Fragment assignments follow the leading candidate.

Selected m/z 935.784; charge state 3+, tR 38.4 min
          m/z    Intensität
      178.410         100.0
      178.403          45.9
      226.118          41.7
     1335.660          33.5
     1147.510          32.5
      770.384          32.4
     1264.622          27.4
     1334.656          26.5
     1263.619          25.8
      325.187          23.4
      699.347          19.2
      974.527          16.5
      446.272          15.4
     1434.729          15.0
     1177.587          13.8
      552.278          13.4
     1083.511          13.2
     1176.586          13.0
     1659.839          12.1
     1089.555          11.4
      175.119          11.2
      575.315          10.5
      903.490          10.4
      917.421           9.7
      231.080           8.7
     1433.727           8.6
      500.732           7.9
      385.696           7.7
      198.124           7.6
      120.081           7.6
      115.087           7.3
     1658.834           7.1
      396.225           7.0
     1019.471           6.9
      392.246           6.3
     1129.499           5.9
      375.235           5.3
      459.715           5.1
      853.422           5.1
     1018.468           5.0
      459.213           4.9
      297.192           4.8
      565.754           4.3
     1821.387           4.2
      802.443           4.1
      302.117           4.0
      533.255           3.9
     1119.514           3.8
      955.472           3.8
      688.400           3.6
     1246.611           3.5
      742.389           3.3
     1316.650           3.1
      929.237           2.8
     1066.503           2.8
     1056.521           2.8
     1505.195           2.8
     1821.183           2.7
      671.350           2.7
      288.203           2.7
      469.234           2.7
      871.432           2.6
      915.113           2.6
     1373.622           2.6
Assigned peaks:
175.119  y1 +R
288.203  y2 +I
375.235  y3 +S
446.272  y4 +A
575.315  y5 +E
688.400  y6 +I
802.443  y7 +N
903.490  y8 +T
974.527  y9 +A
1089.555  y10 +D
1176.586  y11 +S
1263.619  y12 +S
1334.656  y13 +A
1433.727  y14 +V
1658.834  y16 +PQ
392.246  b1 +[TMTpro]-S
552.278  b2 +C[Carbamidomethyl]
699.347  b3 +F
770.384  b4 +A
917.421  b5 +M[Oxidation]
1018.468  b6 +T
1147.510  b7 +E
1316.650  y13-18
853.422  b5-64
1083.511  b7-64
1129.499  b7-18
671.350  a3
742.389  a4
1119.514  a7
198.124  PQ-28 internal
226.118  PQ internal
325.187  PQV internal
396.225  PQVA internal
120.081  F immonium
1177.587  y11 iso1
1264.622  y12 iso1
1335.660  y13 iso1
1659.839  y16 iso1
What it could be:
* [TMTpro]-SC[Carbamidomethyl]FAM[Oxidation]TEPQVASSDATNIEASIR - 99%
Calculated monoisotopic mass: 2804.3281 Da
Share of listed intensity explained: 66%
Backbone bonds with an ion: 21 of 22
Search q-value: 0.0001
Protein: Acyl-CoA dehydrogenase family member 10 (ACAD10, Q6JQN1)
Organism: Homo sapiens
Measured neutral mass: 2804.330 Da
Residues the ladder does not order: P8-Q9

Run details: Taxon: Homo sapiens. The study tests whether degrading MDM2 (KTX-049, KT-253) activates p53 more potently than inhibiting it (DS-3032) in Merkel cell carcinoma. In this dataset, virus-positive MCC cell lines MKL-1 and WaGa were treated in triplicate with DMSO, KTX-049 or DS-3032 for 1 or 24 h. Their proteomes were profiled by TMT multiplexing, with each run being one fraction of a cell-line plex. The protease here was trypsin. Measured on Orbitrap Fusion Lumos (HCD).